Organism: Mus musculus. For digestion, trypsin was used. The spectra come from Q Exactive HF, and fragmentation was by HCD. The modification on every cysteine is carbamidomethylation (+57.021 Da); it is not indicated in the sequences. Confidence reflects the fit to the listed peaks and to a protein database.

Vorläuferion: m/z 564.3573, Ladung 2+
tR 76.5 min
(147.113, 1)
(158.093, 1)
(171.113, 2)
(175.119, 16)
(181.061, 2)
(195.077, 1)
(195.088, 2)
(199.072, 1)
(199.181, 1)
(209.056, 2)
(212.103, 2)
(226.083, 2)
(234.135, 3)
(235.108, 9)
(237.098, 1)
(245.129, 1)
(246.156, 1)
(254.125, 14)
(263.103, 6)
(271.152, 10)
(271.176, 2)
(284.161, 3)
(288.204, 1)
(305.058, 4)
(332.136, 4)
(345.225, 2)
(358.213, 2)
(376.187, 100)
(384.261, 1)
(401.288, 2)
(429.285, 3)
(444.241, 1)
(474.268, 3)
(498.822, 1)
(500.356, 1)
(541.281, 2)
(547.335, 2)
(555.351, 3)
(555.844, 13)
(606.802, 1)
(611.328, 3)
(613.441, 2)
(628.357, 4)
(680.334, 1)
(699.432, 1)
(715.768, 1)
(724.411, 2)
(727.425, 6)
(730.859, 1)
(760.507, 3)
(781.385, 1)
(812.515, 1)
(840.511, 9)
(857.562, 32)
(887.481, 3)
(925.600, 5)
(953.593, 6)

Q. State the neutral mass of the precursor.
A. 1126.700 Da [(m/z − 1.00728) × 2].

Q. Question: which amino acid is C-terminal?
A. Residue: arginine (R).

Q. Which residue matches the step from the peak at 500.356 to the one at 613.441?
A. Difference 113.085, in line with leucine or isoleucine (L/I) (residue mass 113.084).

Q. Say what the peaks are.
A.
y7	857.562
y1	175.119
b2-NH3	254.125
precursor-NH3++	555.844
b2	271.152
b7	840.511
b6	727.425
b8	953.593
a8	925.600
b5	628.357
precursor-H2O++	555.351
y7++	429.285
b5-NH3	611.328
y6	760.507
y2-NH3	271.176
y5	613.441
int. PFL	358.213
y3	401.288
y1-NH3	158.093
y4	500.356
y3-NH3	384.261
a6	699.432
int. PF	245.129
y8-NH3++	498.822
y2	288.204
a7	812.515

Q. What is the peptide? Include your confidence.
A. NRPFLVLIR
Confidence in the match: 0.99

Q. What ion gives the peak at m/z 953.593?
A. The ion b8 gives the peak at m/z 953.593; it corresponds to the first 8 residues (NRPFLVLI), charge 1+.